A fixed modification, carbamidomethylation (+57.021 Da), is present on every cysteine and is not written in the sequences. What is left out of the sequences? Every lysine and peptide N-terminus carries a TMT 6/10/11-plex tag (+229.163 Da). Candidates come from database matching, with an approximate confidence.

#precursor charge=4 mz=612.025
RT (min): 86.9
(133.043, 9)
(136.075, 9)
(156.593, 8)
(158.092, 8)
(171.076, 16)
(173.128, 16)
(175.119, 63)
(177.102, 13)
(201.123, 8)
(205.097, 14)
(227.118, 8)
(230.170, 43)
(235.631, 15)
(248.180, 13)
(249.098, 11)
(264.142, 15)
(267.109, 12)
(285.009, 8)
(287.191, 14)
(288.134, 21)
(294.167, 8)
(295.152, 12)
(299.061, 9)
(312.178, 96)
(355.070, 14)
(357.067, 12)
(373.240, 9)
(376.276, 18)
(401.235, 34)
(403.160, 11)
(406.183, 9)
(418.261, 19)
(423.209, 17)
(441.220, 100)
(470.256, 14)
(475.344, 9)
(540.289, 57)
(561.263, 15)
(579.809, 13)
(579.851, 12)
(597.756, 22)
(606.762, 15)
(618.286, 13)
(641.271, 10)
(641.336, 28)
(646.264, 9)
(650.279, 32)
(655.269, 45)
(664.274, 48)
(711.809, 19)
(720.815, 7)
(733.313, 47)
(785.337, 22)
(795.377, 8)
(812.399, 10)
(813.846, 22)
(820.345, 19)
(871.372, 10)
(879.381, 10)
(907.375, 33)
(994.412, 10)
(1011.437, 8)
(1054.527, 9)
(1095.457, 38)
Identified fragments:
* 175.119 = y1 +R
* 312.178 = y2 +H
* 156.593 = y2^2
* 441.220 = y3 +E
* 540.289 = y4 +V
* 641.336 = y5 +T
* 812.399 = y7 +GN
* 1054.527 = y9 +LE
* 287.191 = b1 +G
* 401.235 = b2 +N
* 561.263 = b3 +C
* 618.286 = b4 +G
* 733.313 = b5 +D
* 820.345 = b6 +S
* 907.375 = b7 +S
* 994.412 = b8 +S
* 158.092 = y1-NH3
* 294.167 = y2-H2O
* 295.152 = y2-NH3
* 423.209 = y3-H2O
* 795.377 = y7-NH3
* 373.240 = a2
* 879.381 = a7
* 173.128 = SL-CO internal
* 201.123 = SL internal
* 249.098 = EH-H2O internal
* 267.109 = EH internal
* 133.043 = imm(C(cam))
* 136.075 = imm(Y)
* 230.170 = whole tag
Candidate: GNCGDSSSM[Oxidation]YSLEGNTVEHR (probable)
Molecular formula: C94[13C]4H154N29[15N]O39S2 | Share of listed intensity explained: 56% | Backbone bonds with an ion: 15 of 19 | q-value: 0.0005 | Source protein: Mucin-5AC (MUC5AC, P98088) | Protein positions: 5559-5578 | Taxon: Homo sapiens | Measured neutral mass: 2444.071 Da | Residues the ladder does not order: M9-S11, L12-E13, G14-N15

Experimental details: Derived from Homo sapiens. Experimental condition: material: lung tissue; clinical group: never-smoker lung adenocarcinoma without EGFR or ALK alteration; extract: tryptic peptides, high-pH reversed-phase fraction, global proteome; fraction: 12. Digestion: trypsin. Note that the data were acquired on Q Exactive with HCD fragmentation.